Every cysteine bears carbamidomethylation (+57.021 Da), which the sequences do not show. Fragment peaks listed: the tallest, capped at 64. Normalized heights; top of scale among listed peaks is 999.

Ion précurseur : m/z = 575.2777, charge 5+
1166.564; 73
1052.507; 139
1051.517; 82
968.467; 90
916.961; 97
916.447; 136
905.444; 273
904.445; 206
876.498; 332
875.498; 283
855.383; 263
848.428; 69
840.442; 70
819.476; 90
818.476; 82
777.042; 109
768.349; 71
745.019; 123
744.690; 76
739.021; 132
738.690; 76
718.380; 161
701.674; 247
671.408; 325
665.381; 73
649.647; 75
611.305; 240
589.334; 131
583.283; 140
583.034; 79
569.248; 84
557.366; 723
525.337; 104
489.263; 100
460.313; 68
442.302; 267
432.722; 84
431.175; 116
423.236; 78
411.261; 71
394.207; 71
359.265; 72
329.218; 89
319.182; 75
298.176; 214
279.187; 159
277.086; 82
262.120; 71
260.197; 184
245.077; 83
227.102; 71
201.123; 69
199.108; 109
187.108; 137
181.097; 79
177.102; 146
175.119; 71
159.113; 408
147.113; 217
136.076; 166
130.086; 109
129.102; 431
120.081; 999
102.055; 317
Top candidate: SVEDLPEGVDPSRKEEHLSTEDFTR
Match probability: 99%
Molecular formula: C121H190N34O47 | Theoretical neutral mass: 2871.3523 Da | Precursor error: -0.0 ppm | Intensity explained: 34% | Bond coverage: 12 of 24 | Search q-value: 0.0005 | Protein match: Villin-1 (Vil1, Q62468) | Protein positions: 776-800 | Protein's organism: Mus musculus
Ions assigned:
- 102.055: imm E
- 120.081: imm F
- 159.113: a2
- 175.119: y1
- 187.108: b2
- 423.236: y3
- 431.175: b4
- 611.305: y15(3+)
- 649.647: y16(3+)
- 701.674: y18(3+)
- 744.690: y19(3+)
- 745.019: y19(3+) isotope
- 768.349: y6
- 777.042: y20(3+)
- 855.383: y7
- 916.447: y15(2+)
- 968.467: y8
Another precursor seems to contribute: KVTLM[+15.9949]EEGFNPTVIK (3+, m/z 574.64): y1 147.113, y2 260.197, b3 329.218, y3 359.265, b4 442.302, y4 460.313, y5 557.366, b5 589.334, y6 671.408, b6 718.380, y7 818.476, y8 875.498, b8 904.445, b9 1051.517

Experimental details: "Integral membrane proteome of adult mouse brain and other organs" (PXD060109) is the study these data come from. Species sampled: Mus musculus. Recorded for this sample: genotype: wild type; material: kidney; extract: integral membrane fraction (carbonate-extracted); time: adult. Digestion was done with trypsin.